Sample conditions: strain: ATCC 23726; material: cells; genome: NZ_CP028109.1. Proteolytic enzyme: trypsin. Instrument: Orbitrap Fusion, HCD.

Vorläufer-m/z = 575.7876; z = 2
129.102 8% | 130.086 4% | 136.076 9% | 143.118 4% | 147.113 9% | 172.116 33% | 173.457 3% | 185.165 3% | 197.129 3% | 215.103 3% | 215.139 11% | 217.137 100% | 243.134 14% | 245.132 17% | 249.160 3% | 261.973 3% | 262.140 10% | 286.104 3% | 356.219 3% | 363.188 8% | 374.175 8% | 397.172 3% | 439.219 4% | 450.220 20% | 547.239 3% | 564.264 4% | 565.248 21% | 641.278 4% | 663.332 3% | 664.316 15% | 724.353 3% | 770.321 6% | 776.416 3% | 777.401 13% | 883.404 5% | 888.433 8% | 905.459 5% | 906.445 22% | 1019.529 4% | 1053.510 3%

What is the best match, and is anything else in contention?
MIELVN[Deamidated]STDK
Probability correct: 98%

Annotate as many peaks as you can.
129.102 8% y1-18 | 130.086 4% y1-17 | 136.076 9% unassigned | 143.118 4% unassigned | 147.113 9% y1 | 172.116 33% unassigned | 173.457 3% unassigned | 185.165 3% unassigned | 197.129 3% unassigned | 215.103 3% internal VN[Deamidated] | 215.139 11% internal IE-28 | 217.137 100% a2 | 243.134 14% internal IE | 245.132 17% b2 | 249.160 3% unassigned | 261.973 3% unassigned | 262.140 10% y2 | 286.104 3% unassigned | 356.219 3% internal IEL | 363.188 8% y3 | 374.175 8% b3 | 397.172 3% unassigned | 439.219 4% unassigned | 450.220 20% y4 | 547.239 3% y5-18 | 564.264 4% unassigned | 565.248 21% y5 | 641.278 4% unassigned | 663.332 3% unassigned | 664.316 15% y6 | 724.353 3% unassigned | 770.321 6% unassigned | 776.416 3% unassigned | 777.401 13% y7 | 883.404 5% unassigned | 888.433 8% y8-18 | 905.459 5% unassigned | 906.445 22% y8 | 1019.529 4% y9 | 1053.510 3% unassigned

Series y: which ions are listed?
y1, y2, y3, y4, y5, y6, y7, y8 and y9.

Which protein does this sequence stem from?
Small ribosomal subunit protein uS10 (rpsJ, Q8RIF4), residues 73 to 82.